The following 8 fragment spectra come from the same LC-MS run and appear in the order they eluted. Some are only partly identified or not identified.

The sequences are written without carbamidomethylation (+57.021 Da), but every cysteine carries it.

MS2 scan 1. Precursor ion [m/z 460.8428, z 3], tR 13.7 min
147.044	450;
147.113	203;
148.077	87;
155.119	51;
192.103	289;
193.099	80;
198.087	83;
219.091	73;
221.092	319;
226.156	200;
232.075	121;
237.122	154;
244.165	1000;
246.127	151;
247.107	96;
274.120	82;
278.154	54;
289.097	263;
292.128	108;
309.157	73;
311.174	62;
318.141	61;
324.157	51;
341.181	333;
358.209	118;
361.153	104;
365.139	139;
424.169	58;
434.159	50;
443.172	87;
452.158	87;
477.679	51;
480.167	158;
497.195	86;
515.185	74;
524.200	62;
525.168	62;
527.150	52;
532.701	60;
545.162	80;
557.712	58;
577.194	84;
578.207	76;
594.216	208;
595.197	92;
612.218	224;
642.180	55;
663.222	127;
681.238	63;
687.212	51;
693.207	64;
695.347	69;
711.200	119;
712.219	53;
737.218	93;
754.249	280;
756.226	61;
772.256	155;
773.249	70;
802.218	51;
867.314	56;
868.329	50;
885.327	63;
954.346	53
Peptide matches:
  YTACLCDDNPK plus an aluminium ion in place of three protons (+23.958 Da), site not determined (prob. 0.90)
Protein's organism: Homo sapiens
Neutral mass: 1379.507 Da
Ions assigned:
244.165	y2
341.181	y3-NH3
754.249	y6-H2O
612.218	y5
594.216	y5-H2O
147.113	y1
226.156	y2-H2O
772.256	y6
237.122	y4^2
358.209	y3
247.107	b2-H2O
595.197	y5-NH3
443.172	y7^2
885.327	y7
318.141	b3-H2O
867.314	y7-H2O
434.159	y7-H2O^2

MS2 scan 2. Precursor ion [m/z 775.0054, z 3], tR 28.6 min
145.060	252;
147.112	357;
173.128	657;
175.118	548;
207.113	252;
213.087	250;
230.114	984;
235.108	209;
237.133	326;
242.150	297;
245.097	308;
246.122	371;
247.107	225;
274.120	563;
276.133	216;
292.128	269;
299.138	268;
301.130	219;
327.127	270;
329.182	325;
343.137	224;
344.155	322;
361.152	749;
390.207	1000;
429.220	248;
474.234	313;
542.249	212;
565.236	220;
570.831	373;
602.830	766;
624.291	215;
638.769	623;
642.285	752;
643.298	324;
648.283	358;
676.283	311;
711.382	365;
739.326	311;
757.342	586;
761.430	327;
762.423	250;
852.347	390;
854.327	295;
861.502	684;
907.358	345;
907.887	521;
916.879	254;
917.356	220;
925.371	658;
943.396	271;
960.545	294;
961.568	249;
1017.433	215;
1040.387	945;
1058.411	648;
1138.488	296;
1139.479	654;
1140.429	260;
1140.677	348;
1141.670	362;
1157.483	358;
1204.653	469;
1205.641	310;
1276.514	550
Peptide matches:
  GSFSIQYTYHVDAN[-17.0265]DHDQSR (prob. 0.70)
  none of these (prob. 0.30)
Neutral mass: 2321.994 Da
Ions assigned:
390.207	y3
1040.387	y9
642.285	y5
361.152	b4-H2O
925.371	y8
1139.479	y10
638.769	y11^2
274.120	b3-H2O
1276.514	y11
175.118	y1
907.887	y15-NH3^2
852.347	y14^2
907.358	y8-H2O
329.182	internal-SIQ
474.234	b5-H2O
854.327	y7
292.128	b3
145.060	b2
565.236	internal-YTYH
624.291	y5-H2O

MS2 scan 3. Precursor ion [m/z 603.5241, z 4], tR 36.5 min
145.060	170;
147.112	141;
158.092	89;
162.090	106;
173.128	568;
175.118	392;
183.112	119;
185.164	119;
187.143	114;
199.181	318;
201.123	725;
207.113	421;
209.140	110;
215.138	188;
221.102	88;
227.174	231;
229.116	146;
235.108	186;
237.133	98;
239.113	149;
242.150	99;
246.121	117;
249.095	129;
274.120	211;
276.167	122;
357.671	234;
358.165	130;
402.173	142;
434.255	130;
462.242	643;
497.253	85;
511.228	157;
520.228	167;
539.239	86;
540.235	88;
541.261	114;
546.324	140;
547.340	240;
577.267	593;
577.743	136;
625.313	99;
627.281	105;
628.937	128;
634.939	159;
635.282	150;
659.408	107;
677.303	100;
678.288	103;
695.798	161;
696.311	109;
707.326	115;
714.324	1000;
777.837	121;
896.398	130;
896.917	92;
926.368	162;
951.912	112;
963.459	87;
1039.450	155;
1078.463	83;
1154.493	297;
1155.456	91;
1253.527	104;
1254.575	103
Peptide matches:
  GSFSIQHTYHVDIN[-17.0265]DHDWTR (prob. 0.75)
  none of these (prob. 0.25)
Neutral mass: 2410.067 Da
Ions assigned:
714.324	y5
201.123	internal-SI
462.242	y3
577.267	y4
173.128	internal-SI-CO
207.113	internal-SF-CO
175.118	y1
1154.493	y9
357.671	y5^2
274.120	b3-H2O
235.108	internal-SF
145.060	b2
520.228	y8^2
926.368	y7
695.798	y11^2
511.228	y8-H2O^2
1039.450	y8
239.113	internal-HT
229.116	internal-DI
402.173	internal-HTY
577.743	y9^2
896.398	y14^2
276.167	y2
183.112	internal-SI-H2O
707.326	y17^3
951.912	y15-NH3^2
209.140	internal-HV-CO
696.311	y5-H2O
627.281	y10^2
1253.527	y10
678.288	b12-NH3^2
242.150	internal-IQ
237.133	internal-HV
158.092	y1-NH3
221.102	internal-HT-H2O

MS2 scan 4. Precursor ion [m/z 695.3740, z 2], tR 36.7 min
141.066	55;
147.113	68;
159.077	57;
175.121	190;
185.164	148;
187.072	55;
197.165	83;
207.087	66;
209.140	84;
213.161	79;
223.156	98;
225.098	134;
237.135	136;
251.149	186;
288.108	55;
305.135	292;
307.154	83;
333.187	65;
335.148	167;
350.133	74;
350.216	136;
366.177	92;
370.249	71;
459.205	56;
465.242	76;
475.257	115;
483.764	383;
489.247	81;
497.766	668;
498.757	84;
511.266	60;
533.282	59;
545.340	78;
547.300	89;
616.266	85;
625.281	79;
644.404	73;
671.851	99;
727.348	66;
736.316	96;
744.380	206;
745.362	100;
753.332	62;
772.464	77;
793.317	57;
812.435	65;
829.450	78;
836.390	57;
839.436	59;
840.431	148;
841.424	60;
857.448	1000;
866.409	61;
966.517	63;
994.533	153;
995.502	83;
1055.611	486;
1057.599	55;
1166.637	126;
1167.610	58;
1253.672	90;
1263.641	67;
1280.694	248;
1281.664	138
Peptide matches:
  HS[-18.0106]QPWQVLVASR (prob. 0.70)
  none of these (prob. 0.30)
Neutral mass: 1388.733 Da
Ions assigned:
1055.611	y9
175.121	y1
335.148	b3
1166.637	y10-NH3
307.154	a3
545.340	y5
772.464	y7
644.404	y6
207.087	b2
333.187	y3

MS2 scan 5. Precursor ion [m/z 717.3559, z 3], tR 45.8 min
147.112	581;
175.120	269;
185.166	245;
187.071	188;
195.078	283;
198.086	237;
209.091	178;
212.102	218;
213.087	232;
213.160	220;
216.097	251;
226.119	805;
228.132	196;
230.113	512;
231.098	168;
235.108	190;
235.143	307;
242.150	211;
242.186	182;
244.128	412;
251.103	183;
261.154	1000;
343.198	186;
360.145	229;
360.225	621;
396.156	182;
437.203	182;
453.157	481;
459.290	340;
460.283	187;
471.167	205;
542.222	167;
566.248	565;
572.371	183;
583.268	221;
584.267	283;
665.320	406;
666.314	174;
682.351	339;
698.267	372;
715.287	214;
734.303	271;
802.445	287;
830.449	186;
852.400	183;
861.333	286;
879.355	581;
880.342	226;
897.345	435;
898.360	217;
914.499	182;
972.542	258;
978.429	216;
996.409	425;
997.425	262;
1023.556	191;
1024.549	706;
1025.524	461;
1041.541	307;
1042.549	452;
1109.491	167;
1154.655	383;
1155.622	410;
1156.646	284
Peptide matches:
  TQGGSQ[-17.0265]SSYVLQTEELVVNK (prob. 0.50)
  TQGGSQSSYVLQ[-17.0265]TEELVVNK (prob. 0.15)
  none of these (prob. 0.35)
The peaks do not settle the modification site.
Neutral mass: 2149.046 Da
Ions assigned (first sequence):
261.154	y2
360.225	y3
147.112	y1
879.355	b9
230.113	b2
1042.549	y9-NH3
244.128	y2-NH3
1155.622	y10-NH3
1154.655	y10-H2O
698.267	b8-H2O
459.290	y4
1041.541	y9-H2O
861.333	b9-H2O
213.087	b2-NH3
212.102	b2-H2O
978.429	b10
830.449	y7
343.198	y3-NH3
572.371	y5
914.499	y8-NH3
437.203	internal-SSYV
542.222	b6

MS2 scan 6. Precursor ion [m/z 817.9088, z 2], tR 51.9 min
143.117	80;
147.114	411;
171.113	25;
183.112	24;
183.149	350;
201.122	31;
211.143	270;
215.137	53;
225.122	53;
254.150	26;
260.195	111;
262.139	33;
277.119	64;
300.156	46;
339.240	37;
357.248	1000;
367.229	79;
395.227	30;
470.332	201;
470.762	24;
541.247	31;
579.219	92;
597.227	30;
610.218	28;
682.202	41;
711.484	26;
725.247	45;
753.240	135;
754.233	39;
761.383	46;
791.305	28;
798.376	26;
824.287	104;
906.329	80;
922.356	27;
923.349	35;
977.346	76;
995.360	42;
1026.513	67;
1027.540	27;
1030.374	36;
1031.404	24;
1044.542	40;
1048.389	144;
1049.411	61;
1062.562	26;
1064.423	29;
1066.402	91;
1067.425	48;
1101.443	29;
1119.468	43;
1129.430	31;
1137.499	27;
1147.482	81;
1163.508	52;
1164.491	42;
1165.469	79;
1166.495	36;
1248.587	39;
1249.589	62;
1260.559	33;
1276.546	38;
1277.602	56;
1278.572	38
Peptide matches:
  ELGICPDDAAVIPIK with an aluminium ion in place of three protons (+23.958 Da) (unlocalised) (prob. 0.90)
Protein's organism: Homo sapiens
Neutral mass: 1633.803 Da
Ions assigned:
357.248	y3
147.114	y1
183.149	internal-IP-CO
211.143	internal-IP
470.332	y4
1048.389	b10-H2O
260.195	y2
1066.402	b10
1147.482	b11-H2O
906.329	b8-H2O
143.117	internal-LG-CO
1165.469	b11
977.346	b9-H2O
225.122	b2-H2O
215.137	a2
300.156	b3
995.360	b9
1044.542	y10-H2O
1278.572	b12
339.240	y3-H2O
1260.559	b12-H2O
395.227	b4-H2O
791.305	b7-H2O
1062.562	y10
711.484	y7
171.113	internal-LG

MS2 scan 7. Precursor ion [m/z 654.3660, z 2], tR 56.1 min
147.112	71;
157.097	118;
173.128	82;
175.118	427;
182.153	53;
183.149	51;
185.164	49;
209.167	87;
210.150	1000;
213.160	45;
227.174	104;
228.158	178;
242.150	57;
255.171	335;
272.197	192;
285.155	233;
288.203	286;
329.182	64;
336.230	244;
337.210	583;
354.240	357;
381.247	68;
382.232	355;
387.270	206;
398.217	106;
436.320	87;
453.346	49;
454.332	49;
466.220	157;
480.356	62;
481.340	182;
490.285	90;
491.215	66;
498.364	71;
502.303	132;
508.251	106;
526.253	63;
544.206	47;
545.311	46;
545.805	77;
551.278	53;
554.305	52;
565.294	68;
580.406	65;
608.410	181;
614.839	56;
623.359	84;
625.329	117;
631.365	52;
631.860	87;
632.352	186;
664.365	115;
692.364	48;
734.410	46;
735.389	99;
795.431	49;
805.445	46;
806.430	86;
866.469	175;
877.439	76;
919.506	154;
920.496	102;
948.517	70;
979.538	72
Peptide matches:
  TVQIAAVVDVIR + an aluminium ion in place of three protons (+23.958 Da) (site open) (prob. 0.90)
Protein's organism: Homo sapiens
Neutral mass: 1306.717 Da
Ions assigned:
175.118	y1
288.203	y2
387.270	y3
866.469	y8
625.329	y5
398.217	y7^2
508.251	y4-H2O
490.285	y9^2
173.128	a2
545.805	y10-NH3^2
979.538	y9
329.182	b3
526.253	y4
242.150	internal-AAV
554.305	y10^2
795.431	y7
545.311	y10-H2O^2

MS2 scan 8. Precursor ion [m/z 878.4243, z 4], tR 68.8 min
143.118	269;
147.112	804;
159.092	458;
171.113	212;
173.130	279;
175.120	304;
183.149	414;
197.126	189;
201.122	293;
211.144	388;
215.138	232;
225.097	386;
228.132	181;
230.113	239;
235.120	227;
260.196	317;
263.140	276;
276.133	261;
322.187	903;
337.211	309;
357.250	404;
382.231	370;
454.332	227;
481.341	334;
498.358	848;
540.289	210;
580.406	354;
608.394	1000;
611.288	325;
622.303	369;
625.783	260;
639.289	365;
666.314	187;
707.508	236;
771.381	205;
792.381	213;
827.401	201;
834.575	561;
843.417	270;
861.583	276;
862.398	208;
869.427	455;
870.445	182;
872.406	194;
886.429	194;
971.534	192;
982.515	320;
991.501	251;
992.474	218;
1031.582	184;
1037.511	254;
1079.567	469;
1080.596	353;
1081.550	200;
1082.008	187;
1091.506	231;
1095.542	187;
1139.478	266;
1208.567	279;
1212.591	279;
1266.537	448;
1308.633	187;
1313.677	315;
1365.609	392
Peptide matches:
  HSLFHP[+15.9949]EDTGQ[+0.9840]VFQVSHSFPHPLYDMSLLK (prob. 0.55)
  HSLFHPEDTGQ[+0.9840]VFQVSH[+15.9949]SFPHPLYDMSLLK (prob. 0.15)
  none of these (prob. 0.30)
The peaks do not settle the modification site.
Neutral mass: 3509.668 Da
Ions assigned (first sequence):
147.112	y1
1079.567	y9
869.427	y7
1266.537	b11
1365.609	b12
225.097	b2
622.303	b5
982.515	y8
260.196	y2
1313.677	y11
991.501	y17-NH3^2
540.289	y9^2
886.429	y15^2

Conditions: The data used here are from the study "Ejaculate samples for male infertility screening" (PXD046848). Sample origin: Homo sapiens. Sample conditions: material: seminal plasma; clinical group: healthy normozoospermic fertile. Protease: trypsin. The peptides were measured on Q Exactive HF.